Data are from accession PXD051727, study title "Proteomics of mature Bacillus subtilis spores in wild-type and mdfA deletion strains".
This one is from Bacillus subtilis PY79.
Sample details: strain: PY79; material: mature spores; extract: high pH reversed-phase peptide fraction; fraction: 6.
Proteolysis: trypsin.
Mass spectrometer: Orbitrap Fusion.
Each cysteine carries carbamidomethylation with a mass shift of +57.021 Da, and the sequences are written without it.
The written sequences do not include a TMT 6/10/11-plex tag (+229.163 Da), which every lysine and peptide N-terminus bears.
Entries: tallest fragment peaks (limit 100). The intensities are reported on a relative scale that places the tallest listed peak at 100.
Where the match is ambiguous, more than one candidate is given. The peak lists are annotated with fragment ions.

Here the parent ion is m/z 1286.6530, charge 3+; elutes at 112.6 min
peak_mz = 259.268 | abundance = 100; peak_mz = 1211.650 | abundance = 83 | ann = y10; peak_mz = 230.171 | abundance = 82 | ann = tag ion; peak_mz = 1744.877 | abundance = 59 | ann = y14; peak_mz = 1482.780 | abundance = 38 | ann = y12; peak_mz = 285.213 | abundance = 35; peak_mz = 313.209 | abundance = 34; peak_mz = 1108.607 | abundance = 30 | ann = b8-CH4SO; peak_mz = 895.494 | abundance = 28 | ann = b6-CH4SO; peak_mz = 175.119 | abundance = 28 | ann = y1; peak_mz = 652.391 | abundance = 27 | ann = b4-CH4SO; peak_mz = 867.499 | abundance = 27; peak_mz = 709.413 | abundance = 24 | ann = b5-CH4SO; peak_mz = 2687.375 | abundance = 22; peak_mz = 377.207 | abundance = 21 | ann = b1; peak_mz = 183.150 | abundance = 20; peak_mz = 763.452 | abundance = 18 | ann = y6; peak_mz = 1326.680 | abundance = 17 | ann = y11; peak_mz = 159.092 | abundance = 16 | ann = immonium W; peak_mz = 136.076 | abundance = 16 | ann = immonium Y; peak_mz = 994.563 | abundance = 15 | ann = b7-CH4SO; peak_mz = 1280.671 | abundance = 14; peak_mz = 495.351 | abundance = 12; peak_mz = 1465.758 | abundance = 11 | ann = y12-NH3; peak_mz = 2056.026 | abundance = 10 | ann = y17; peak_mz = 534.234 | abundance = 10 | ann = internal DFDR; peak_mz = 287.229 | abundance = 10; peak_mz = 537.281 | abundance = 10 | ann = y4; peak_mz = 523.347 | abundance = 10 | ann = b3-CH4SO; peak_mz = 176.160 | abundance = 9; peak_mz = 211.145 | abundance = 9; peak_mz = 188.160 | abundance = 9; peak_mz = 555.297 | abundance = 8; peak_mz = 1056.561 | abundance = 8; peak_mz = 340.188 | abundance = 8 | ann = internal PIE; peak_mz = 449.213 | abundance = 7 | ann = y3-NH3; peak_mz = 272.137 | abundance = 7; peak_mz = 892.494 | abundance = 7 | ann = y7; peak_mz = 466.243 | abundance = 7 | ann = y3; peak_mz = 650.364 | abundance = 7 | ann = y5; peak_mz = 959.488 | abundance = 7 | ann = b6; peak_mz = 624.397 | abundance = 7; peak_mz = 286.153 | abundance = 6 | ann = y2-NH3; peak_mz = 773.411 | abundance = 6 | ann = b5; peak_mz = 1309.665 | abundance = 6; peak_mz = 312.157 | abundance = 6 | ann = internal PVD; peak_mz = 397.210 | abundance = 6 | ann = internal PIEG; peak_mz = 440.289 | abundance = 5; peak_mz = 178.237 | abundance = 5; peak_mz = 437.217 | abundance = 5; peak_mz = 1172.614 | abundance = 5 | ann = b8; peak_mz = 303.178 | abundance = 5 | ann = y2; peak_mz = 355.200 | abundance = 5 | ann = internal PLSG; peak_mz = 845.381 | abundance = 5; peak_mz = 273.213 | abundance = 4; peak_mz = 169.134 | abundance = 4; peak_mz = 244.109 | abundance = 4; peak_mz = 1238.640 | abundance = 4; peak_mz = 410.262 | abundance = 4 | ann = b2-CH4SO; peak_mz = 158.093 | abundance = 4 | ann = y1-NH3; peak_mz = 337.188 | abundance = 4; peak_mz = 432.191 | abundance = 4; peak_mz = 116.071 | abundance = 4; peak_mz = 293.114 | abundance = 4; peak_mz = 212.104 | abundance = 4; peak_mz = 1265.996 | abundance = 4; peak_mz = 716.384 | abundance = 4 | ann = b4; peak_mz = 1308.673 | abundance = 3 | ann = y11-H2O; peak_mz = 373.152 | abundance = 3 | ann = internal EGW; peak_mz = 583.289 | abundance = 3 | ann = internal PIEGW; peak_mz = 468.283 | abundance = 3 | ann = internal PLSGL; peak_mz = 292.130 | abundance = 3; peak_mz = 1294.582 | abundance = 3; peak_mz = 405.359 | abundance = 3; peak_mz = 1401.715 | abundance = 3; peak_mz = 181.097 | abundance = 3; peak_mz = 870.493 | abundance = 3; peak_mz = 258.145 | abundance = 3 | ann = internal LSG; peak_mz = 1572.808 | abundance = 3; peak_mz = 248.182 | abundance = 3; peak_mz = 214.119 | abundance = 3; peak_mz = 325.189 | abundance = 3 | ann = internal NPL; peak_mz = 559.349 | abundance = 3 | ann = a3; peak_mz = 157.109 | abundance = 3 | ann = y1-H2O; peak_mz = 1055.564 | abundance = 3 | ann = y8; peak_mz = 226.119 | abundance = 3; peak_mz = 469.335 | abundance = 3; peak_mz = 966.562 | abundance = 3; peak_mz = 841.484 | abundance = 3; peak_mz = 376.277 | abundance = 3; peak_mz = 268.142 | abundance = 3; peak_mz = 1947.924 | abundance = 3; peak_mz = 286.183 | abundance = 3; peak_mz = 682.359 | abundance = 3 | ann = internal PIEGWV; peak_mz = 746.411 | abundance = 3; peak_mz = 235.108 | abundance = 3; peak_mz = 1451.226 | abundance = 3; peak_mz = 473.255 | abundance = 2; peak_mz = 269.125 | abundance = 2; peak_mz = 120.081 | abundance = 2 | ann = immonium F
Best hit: M[Oxidation]PIEGWVNPLSGLYPVDFDRDGVYELLAYQR
Confidence: very strong
Could also be: none
Molecular formula: C175[13C]4H266N41[15N]O51S; Calculated mass: 3856.9337 Da; Error: +0.9 ppm; Share of listed intensity explained: 60%; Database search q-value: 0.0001; Organism: Bacillus subtilis; Precursor neutral mass: 3856.937 Da; Residues the ladder does not order: P2-E4, V7-N8, P9-Y14, P15-D17, F18-D19, G22-V23